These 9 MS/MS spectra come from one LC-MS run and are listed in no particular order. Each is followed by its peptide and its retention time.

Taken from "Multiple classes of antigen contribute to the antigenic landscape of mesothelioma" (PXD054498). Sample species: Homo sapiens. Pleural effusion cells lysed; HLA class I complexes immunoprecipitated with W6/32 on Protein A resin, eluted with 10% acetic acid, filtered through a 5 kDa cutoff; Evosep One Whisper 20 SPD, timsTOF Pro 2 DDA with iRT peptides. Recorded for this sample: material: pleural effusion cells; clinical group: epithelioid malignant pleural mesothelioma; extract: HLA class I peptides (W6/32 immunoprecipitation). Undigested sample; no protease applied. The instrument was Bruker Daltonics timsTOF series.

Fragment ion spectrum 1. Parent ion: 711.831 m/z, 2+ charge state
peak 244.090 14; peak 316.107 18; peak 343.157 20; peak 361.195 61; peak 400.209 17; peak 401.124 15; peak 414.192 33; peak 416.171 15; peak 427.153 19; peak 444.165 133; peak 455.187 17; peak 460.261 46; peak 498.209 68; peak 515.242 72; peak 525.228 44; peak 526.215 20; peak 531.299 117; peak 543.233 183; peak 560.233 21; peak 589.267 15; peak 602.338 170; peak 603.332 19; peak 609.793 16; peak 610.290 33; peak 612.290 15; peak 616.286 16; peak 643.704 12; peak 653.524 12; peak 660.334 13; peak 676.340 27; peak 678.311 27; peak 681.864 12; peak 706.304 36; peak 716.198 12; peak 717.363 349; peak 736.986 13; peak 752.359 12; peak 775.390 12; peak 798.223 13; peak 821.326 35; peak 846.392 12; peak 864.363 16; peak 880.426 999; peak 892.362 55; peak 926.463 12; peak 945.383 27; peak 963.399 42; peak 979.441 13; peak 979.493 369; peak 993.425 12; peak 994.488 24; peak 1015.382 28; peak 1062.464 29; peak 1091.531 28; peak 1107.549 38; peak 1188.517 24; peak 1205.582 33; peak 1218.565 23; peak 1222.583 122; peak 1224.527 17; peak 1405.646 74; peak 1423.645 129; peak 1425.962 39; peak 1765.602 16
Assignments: 880.426 (y7), 979.493 (y8), 717.363 (y6), 543.233 (b5), 602.338 (y5), 444.165 (b4), 1222.583 (y10), 531.299 (y4), 515.242 (a5), 361.195 (y2), 892.362 (b8), 460.261 (y3), 525.228 (b5-18), 963.399 (b9), 1107.549 (y9), 706.304 (b6), 821.326 (b7), 1062.464 (b10), 678.311 (a6), 945.383 (b9-18), 1218.565 (b11), 526.215 (b5-17), 343.157 (int(DQV)), 603.332 (y5 13C), 316.107 (b3), 609.793 (b11(2+)), 864.363 (a8), 416.171 (a4), 244.090 (int(DQ))
Possible identities:
1) AEDQVYDAAVRW	very high, 99%
Elution time: 31.8 minutes

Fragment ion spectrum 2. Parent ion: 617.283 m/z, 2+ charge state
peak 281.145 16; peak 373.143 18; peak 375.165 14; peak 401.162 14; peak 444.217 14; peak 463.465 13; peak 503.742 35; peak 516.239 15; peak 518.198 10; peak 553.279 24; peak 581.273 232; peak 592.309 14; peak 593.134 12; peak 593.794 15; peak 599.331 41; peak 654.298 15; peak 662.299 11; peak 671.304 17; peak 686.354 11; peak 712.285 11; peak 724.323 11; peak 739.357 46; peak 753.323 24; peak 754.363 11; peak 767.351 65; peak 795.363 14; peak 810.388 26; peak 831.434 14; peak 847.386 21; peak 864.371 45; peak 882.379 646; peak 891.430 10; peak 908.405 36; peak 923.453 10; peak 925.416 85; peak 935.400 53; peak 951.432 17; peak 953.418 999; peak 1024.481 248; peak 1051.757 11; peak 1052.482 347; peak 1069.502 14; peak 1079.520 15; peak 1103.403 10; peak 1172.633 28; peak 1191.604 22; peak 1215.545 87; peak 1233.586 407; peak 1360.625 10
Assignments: 953.418 (b8), 882.379 (b7), 1052.482 (b9), 1024.481 (a9), 581.273 (b5), 925.416 (a8), 767.351 (b6), 935.400 (b8-18), 739.357 (a6), 864.371 (b7-18), 553.279 (a5), 373.143 (int(WDA)), 281.145 (y2), 444.217 (b4)
Possible identities:
1) GTREHWDAVY	very high, 99%
Elution time: 16.9 minutes

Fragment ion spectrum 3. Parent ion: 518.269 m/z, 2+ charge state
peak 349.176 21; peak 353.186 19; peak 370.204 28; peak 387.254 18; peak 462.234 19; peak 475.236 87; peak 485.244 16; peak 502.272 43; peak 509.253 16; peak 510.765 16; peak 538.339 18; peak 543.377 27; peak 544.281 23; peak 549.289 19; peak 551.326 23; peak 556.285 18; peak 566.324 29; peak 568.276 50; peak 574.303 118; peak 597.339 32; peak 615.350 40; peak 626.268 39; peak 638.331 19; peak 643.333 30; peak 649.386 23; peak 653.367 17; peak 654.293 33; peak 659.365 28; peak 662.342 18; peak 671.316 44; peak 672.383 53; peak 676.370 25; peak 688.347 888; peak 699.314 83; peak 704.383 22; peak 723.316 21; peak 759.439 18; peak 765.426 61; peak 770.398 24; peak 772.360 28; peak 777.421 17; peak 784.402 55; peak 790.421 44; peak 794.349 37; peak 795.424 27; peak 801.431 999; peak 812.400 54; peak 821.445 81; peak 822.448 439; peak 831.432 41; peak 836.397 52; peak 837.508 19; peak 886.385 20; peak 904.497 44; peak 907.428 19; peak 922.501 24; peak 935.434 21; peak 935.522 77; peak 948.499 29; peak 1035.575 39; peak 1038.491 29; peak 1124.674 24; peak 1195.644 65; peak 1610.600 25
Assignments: 801.431 (y6), 688.347 (y5), 574.303 (y4), 475.236 (y3), 784.402 (y6-17), 671.316 (y5-17), 831.432 (b7), 948.499 (y7), 544.281 (b5-17), 462.234 (b4), 509.253 (parent-18(2+))
Possible identities:
1) SFLNVRNW	very high, 99%
Elution time: 38.2 minutes

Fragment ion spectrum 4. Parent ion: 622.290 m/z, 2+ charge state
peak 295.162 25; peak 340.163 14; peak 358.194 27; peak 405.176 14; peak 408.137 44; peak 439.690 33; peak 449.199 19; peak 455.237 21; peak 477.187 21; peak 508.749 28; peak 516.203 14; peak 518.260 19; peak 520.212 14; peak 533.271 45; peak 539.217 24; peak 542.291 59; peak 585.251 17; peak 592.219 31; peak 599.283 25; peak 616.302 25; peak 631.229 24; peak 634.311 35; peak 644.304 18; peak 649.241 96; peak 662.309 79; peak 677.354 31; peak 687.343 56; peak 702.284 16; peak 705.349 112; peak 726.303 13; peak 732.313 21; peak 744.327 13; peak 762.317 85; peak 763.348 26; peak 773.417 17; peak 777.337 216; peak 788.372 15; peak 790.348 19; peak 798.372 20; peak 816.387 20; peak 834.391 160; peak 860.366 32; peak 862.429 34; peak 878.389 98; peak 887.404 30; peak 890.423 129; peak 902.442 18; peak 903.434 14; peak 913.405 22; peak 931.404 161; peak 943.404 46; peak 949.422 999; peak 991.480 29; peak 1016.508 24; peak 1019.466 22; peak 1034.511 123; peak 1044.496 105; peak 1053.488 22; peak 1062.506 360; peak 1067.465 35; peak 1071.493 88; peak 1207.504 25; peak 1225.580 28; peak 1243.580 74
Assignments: 949.422 (b9), 1062.506 (b10), 931.404 (b9-18), 834.391 (b8), 1034.511 (a10), 705.349 (b7), 1044.496 (b10-18), 1071.493 (y9), 1243.580 (parent), 542.291 (b6), 687.343 (b7-18), 943.404 (y8), 408.137 (int(YED)), 677.354 (a7), 592.219 (int(PSYED)), 295.162 (y2), 1053.488 (y9-18), 477.187 (int(PSYE)), 816.387 (b8-18), 702.284 (y5), 405.176 (int(GPSY))
Possible identities:
1) ATKGPSYEDLY	very high, 99%
Elution time: 20.8 minutes

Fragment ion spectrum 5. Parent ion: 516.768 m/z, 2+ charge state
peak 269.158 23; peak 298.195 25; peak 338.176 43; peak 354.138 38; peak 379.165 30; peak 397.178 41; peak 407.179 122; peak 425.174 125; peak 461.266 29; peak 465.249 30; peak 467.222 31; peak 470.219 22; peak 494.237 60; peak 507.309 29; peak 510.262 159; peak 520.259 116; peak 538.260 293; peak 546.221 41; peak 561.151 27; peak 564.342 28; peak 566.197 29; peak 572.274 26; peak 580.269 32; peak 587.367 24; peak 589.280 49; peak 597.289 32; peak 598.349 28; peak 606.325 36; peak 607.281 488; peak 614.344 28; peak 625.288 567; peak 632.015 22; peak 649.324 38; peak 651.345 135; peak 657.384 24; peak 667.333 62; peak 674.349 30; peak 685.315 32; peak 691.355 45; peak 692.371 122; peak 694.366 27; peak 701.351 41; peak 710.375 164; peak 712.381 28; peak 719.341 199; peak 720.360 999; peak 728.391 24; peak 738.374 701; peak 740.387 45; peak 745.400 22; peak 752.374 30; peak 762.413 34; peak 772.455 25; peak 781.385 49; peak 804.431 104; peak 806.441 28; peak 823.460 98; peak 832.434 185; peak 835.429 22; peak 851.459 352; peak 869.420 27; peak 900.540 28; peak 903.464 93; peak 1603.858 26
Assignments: 720.360 (b7-18), 738.374 (b7), 625.288 (b6), 607.281 (b6-18), 851.459 (b8), 538.260 (b5), 832.434 (y7), 710.375 (a7), 510.262 (a5), 425.174 (b4), 520.259 (b5-18), 823.460 (a8), 338.176 (int(SHL)), 397.178 (a4), 354.138 (int(ESH)), 597.289 (a6), 467.222 (int(ESHL)), 745.400 (y6)
Possible identities:
1) AESHLSLLY	very high, 98%
Elution time: 32.2 minutes

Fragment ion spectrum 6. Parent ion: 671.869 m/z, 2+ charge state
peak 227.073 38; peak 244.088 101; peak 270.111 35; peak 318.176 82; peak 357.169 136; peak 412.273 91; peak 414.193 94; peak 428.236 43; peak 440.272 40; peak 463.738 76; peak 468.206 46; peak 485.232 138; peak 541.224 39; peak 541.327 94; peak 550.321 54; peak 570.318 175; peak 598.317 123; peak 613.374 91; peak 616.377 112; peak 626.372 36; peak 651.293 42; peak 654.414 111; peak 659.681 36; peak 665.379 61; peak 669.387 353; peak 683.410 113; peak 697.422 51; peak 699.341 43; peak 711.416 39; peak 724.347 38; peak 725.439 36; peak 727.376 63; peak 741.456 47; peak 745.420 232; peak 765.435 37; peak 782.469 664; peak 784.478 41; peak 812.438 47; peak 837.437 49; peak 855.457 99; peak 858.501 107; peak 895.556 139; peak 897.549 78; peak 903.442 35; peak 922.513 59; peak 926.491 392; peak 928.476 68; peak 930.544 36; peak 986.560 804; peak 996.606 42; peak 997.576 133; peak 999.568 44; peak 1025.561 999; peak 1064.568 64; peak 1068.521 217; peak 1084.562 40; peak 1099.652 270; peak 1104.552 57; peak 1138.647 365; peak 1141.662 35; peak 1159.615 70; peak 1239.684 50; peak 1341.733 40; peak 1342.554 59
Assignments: 1025.561 (b10), 986.560 (y9), 926.491 (b9), 1138.647 (b11), 1099.652 (y10), 745.420 (y6), 570.318 (a6), 485.232 (b5), 357.169 (b3), 598.317 (b6), 616.377 (y5), 858.501 (y7), 244.088 (b2), 855.457 (b8), 414.193 (b4), 541.327 (y10-18(2+)), 318.176 (y2), 463.738 (b9(2+)), 727.376 (b7), 550.321 (y10(2+)), 837.437 (b8-18), 468.206 (b5-17), 428.236 (b8(2+)), 227.073 (b2-17)
Possible identities:
1) NEIGAIEKAVIW	very high, 99%
Elution time: 49.4 minutes

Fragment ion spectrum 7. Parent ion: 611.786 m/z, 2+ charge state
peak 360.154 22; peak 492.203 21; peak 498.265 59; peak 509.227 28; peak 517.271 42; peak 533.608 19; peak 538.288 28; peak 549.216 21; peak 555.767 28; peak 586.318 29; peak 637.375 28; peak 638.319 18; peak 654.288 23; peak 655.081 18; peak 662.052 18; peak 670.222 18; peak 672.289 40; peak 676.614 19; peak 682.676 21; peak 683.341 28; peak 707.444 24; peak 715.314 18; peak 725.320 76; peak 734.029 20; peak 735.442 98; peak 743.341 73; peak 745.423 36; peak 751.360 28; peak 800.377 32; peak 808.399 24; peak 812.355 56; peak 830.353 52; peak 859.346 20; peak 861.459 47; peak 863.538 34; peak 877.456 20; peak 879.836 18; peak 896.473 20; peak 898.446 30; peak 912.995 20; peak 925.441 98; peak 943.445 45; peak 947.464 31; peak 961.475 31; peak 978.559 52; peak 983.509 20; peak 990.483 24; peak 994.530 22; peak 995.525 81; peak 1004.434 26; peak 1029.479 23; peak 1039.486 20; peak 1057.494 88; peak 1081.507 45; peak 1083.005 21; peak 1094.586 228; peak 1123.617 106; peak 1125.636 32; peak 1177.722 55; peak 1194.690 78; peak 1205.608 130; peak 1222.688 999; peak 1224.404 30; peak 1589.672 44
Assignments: 925.441 (b8-18), 1057.494 (b9), 725.320 (b6-18), 743.341 (b6), 812.355 (b7-18), 830.353 (b7), 943.445 (b8), 672.289 (b5), 947.464 (y8-17), 509.227 (b4), 654.288 (b5-18), 1029.479 (a9), 1039.486 (b9-18)
Possible identities:
1) EELHYASLNF	very high, 99%
Elution time: 36.0 minutes

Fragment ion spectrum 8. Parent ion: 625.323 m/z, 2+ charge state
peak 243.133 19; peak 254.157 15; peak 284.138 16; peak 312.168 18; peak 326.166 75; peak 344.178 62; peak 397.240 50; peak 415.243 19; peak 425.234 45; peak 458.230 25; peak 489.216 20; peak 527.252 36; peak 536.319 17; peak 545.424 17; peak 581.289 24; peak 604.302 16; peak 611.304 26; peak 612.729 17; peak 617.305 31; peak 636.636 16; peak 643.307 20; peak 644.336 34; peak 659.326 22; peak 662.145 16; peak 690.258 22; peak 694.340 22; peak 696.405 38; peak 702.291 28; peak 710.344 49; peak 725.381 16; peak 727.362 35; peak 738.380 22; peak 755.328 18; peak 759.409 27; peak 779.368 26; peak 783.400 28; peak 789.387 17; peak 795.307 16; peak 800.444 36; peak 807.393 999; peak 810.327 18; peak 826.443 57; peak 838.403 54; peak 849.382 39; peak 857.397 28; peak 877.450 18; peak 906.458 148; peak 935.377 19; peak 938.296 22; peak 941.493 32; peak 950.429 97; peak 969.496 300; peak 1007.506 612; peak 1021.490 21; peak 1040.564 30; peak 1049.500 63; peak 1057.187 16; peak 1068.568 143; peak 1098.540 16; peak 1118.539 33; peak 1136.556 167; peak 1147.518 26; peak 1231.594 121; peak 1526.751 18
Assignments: 807.393 (y7), 1007.506 (y9), 969.496 (b9), 1136.556 (y10), 906.458 (y8), 1068.568 (b10), 326.166 (b3-18), 344.178 (b3), 710.344 (y6), 425.234 (b4-18), 696.405 (b6), 527.252 (int(PRSGE)), 1118.539 (y10-18), 941.493 (a9), 1040.564 (a10), 243.133 (b2), 789.387 (y7-18), 254.157 (int(PR))
Possible identities:
1) LETVPRSGEVY	very high, 99%
Elution time: 17.8 minutes

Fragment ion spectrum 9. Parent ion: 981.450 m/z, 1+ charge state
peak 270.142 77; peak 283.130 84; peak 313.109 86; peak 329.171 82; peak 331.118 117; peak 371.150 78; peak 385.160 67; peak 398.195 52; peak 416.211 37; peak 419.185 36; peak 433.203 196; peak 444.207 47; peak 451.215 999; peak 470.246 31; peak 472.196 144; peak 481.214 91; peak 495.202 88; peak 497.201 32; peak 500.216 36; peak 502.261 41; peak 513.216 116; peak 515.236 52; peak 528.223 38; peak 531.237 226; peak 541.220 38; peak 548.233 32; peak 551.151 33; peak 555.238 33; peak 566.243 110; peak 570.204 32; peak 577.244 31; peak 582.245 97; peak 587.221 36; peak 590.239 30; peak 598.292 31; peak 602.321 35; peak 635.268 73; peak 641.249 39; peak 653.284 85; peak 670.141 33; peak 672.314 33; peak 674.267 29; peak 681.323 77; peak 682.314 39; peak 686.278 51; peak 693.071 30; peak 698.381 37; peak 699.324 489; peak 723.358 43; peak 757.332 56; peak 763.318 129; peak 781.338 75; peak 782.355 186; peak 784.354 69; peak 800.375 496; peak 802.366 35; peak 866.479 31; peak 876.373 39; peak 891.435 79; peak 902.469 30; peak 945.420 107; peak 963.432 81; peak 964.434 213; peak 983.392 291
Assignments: 451.215 (y4), 800.375 (b8), 699.324 (b7), 531.237 (b5), 964.434 (parent-17), 433.203 (y4-18), 782.355 (b8-18), 763.318 (y7-18), 331.118 (int(QSD)), 566.243 (y5), 313.109 (int(QSD-18)), 653.284 (y6), 283.130 (y2), 963.432 (parent-18), 371.150 (int(SDPA)), 681.323 (b7-18), 270.142 (int(PAT)), 781.338 (y7), 635.268 (y6-18), 398.195 (b4-18), 444.207 (int(LQSD)), 682.314 (b7-17), 416.211 (b4), 548.233 (y5-18)
Possible identities:
1) SLQSDPATY	very high, 99%
Elution time: 15.2 minutes